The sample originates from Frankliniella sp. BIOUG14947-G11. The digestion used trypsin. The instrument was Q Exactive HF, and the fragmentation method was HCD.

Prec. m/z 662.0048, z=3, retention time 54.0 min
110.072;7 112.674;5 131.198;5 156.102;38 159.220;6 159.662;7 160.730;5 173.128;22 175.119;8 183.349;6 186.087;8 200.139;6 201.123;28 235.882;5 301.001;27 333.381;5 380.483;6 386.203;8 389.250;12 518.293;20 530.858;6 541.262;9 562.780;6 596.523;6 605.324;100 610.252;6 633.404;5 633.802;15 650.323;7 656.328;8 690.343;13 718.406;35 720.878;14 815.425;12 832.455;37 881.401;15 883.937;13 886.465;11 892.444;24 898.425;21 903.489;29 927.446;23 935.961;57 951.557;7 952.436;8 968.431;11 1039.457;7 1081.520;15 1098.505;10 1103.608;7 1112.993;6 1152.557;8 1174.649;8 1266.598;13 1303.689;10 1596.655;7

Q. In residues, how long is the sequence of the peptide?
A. The peptide is 17 residues long.

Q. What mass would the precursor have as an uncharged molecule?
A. That works out to 1982.993 Da: (m/z − 1.00728) × 3.

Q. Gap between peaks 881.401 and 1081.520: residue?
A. The separation is 200.119, consistent with lysine (K) with lactylation at residue mass 200.116.

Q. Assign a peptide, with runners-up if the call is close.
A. LSDDLHEAK(lac)ANLSELTR, strong

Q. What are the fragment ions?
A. y1 = 175.119, y3 = 389.250, y4 = 518.293, y5 = 605.324, y6 = 718.406, y7 = 832.455, y8 = 903.489, y9 = 1103.608, y10 = 1174.649, y11 = 1303.689, y12²⁺ = 720.878, y15²⁺ = 892.444, y16²⁺ = 935.961, b2 = 201.123, b8 = 881.401, b9 = 1081.520, b9²⁺ = 541.262, b10 = 1152.557, b11 = 1266.598, b11²⁺ = 633.802, b12²⁺ = 690.343, y7-NH3 = 815.425, y8-NH3 = 886.465, y15-NH3²⁺ = 883.937, y16-NH3²⁺ = 927.446, a2 = 173.128, precursor-NH3³⁺ = 656.328, int. AN = 186.087, int. K(lac)AN = 386.203, imm H = 110.072

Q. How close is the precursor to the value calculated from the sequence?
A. The mass error is +0.8 ppm, as the calculated m/z is 662.0042.

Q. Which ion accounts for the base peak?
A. The annotation at m/z 605.324 is y5, which stands for the last 5 residues (SELTR), charge 1+.

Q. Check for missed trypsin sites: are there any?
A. No site was missed.

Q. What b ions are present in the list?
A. b2, b8, b9, b10, b11 and b12.